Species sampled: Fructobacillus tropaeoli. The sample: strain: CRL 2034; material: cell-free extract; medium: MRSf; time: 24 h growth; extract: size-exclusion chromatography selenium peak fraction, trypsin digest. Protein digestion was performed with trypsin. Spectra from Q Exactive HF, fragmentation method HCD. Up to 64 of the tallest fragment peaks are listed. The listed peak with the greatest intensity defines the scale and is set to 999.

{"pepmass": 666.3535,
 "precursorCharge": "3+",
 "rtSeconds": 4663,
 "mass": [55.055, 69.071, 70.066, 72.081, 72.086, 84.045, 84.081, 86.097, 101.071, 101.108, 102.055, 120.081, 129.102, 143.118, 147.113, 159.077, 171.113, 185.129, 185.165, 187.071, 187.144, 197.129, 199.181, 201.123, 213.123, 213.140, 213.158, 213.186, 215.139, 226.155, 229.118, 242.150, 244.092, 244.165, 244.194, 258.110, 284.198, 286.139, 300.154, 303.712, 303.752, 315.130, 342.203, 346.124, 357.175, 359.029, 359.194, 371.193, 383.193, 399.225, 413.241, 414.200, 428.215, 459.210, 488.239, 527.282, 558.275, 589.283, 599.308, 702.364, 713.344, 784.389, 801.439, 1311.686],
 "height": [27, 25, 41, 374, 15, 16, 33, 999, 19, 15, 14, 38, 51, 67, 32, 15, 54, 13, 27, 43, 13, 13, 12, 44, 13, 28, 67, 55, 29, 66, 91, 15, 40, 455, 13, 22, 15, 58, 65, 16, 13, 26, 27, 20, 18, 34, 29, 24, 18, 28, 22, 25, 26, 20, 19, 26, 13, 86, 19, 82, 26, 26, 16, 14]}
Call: VADQIADAILDAVLTEDPK
ID confidence: firm
Calculated monoisotopic mass: 1996.0365 Da | Precursor error: +1.1 ppm | Protein match: S-adenosylmethionine synthase (metK, A0ABN9YW27) | Protein positions: 18-36 | Species: Fructobacillus tropaeoli | Order not shown by the fragments: V1-A2, A6-D7, I9-A12
Marked peaks: y1 at 147.113; y2 at 244.165; y3 at 359.194; y4 at 488.239; y5 at 589.283; y6 at 702.364; y7 at 801.439; b2 at 171.113; b3 at 286.139; b4 at 414.200; b5 at 527.282; b7 at 713.344; b8 at 784.389; y1-H2O at 129.102; y2-H2O at 226.155; a2 at 143.118; internal AD-CO at 159.077; internal IA at 185.129; internal VL-CO at 185.165; internal AD at 187.071; internal LT-CO at 187.144; internal LT-H2O at 197.129; internal LD-CO at 201.123; internal VL at 213.158; internal LT at 215.139; internal LD at 229.118; internal QI at 242.150; internal DQ at 244.092; internal ADA at 258.110; internal AVL at 284.198; internal IAD at 300.154; internal ADQ at 315.130; internal ILD at 342.203; internal TED at 346.124; internal DQI at 357.175; internal IADA at 371.193; internal LDAV at 399.225; internal DAIL at 413.241; internal ADQI at 428.215; internal LTED at 459.210; imm(P) at 70.066; imm(V) at 72.081; imm(E-H2O) at 84.045; imm(K-NH3) at 84.081; imm(L/I) at 86.097; imm(Q) at 101.071; imm(K) at 101.108; imm(E) at 102.055